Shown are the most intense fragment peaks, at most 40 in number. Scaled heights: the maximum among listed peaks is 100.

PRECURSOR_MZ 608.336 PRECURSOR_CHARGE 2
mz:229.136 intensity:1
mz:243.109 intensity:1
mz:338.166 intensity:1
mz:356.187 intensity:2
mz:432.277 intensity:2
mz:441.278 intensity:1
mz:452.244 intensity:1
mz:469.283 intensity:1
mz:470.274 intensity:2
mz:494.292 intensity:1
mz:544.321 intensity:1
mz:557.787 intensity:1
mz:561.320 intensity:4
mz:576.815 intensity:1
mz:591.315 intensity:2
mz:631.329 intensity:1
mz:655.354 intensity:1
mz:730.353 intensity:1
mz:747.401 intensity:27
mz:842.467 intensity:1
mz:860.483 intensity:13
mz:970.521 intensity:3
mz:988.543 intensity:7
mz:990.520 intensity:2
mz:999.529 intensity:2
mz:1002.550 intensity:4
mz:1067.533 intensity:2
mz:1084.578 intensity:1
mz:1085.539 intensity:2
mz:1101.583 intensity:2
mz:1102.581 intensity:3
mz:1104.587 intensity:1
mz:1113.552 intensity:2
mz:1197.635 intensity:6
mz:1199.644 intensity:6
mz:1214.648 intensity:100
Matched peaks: 356.19 b3 | 432.28 y3 | 452.24 b4-NH3 | 561.32 y4 | 655.35 b5 | 747.40 y5 | 842.47 y6-H2O | 860.48 y6 | 970.52 y7-H2O | 988.54 y7 | 1084.58 y8-H2O | 1102.58 y8
Candidates:
1) LNQLWEK(+86.04)AK (strong)
Modifications: hydroxyisobutyrylation on K7
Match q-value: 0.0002
From protein: Alpha-2-macroglobulin receptor-associated protein (Lrpap1, P55302)
Position in protein: 62-70
Organism: Mus musculus
Precursor neutral mass: 1214.657 Da
Order taken from the database: K7-K9

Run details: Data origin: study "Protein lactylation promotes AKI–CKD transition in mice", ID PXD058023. The sample was prepared from Mus musculus. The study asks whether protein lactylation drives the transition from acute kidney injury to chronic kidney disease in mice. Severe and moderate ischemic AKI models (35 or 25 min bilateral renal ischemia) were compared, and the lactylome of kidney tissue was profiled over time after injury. The proteins were cleaved with trypsin. Spectra from timsTOF Pro. These are deconvoluted peaks, so an ion of higher charge, the precursor included, can appear at its 1+ m/z.